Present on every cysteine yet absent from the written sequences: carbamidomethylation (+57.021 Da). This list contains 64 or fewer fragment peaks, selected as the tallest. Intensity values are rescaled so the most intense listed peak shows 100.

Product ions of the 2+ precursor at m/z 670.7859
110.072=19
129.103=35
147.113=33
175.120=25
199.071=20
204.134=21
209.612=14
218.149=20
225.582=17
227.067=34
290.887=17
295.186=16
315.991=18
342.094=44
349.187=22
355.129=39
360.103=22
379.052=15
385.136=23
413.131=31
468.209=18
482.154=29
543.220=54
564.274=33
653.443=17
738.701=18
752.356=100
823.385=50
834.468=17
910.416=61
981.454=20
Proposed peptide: EDDASASTSQSSR
Assignment confidence: 99%
Could also be: n/a
Calculated mass: 1339.5488 Da
Precursor mass error: +6.3 ppm
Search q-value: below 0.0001
Protein: Eukaryotic translation initiation factor 4B (Eif4b, Q8BGD9)
Position in protein: 344-356
Organism: Mus musculus
Precursor neutral mass: 1339.557 Da
Order taken from the database: E1-D3, S7-T8, S9-Q10
Fragment assignments:
110.072=19 ?
129.103=35 ?
147.113=33 ?
175.120=25 y1
199.071=20 ?
204.134=21 ?
209.612=14 ?
218.149=20 ?
225.582=17 ?
227.067=34 b2-H2O
290.887=17 ?
295.186=16 ?
315.991=18 ?
342.094=44 b3-H2O
349.187=22 y3
355.129=39 ?
360.103=22 b3
379.052=15 ?
385.136=23 ?
413.131=31 b4-H2O
468.209=18 ?
482.154=29 ?
543.220=54 ?
564.274=33 y5
653.443=17 ?
738.701=18 ?
752.356=100 y7
823.385=50 y8
834.468=17 ?
910.416=61 y9
981.454=20 y10

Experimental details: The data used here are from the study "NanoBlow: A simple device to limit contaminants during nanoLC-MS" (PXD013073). Sample source (organism): Mus musculus. Sample conditions: material: brain tryptic digest; dose: 100 ng peptide injected. Proteins were cut into peptides with trypsin. Which instrument and fragmentation? Q Exactive and HCD.